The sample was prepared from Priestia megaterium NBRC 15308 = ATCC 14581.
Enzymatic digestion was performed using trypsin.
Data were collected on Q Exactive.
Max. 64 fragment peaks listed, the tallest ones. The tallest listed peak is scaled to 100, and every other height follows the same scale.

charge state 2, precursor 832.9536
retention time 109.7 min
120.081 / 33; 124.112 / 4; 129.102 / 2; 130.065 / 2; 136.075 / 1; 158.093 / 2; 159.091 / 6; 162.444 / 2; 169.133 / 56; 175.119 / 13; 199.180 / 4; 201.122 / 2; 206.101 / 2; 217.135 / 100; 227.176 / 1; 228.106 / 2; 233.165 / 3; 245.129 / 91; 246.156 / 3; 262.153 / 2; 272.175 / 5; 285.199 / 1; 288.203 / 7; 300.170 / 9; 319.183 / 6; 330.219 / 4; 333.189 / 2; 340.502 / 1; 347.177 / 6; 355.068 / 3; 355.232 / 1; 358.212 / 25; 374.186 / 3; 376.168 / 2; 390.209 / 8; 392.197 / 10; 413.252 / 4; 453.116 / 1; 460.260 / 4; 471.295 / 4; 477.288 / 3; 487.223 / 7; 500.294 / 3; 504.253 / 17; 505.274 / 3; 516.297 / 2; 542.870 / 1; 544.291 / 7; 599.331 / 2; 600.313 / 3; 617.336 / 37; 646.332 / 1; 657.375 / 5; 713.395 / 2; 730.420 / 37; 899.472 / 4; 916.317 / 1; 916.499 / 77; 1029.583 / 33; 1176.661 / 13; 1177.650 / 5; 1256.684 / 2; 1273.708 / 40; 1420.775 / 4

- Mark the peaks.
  [(175.119, "y1"), (246.156, "y2"), (333.189, "y3"), (390.209, "y4"), (504.253, "y5"), (617.336, "y6"), (730.420, "y7"), (916.499, "y8"), (1029.583, "y9"), (1176.661, "y10"), (1273.708, "y11"), (1420.775, "y12"), (245.129, "b2"), (392.197, "b3"), (158.093, "y1-NH3"), (487.223, "y5-NH3"), (599.331, "y6-H2O"), (600.313, "y6-NH3"), (713.395, "y7-NH3"), (899.472, "y8-NH3"), (1256.684, "y11-NH3"), (374.186, "b3-H2O"), (217.135, "a2"), (199.180, "internal LL-CO"), (227.176, "internal LL"), (272.175, "internal IW-CO"), (300.170, "internal IW"), (358.212, "internal PFI"), (376.168, "internal MFP"), (413.252, "internal IWL"), (544.291, "internal PFIW"), (657.375, "internal PFIWL"), (120.081, "immonium F"), (159.091, "immonium W")]

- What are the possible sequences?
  {"IMFPFIWLLNGSAR": "firm, 99%"}

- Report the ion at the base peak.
  m/z 217.135 is a2: the first 2 residues (IM), charge 1+, minus CO.

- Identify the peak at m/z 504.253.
  m/z 504.253: y5, the last 5 residues (NGSAR), charge 1+.

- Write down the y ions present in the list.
  y1, y2, y3, y4, y5, y6, y7, y8, y9, y10, y11 and y12.

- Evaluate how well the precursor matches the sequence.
  Error in ppm: +1.1 (calculated m/z 832.9527).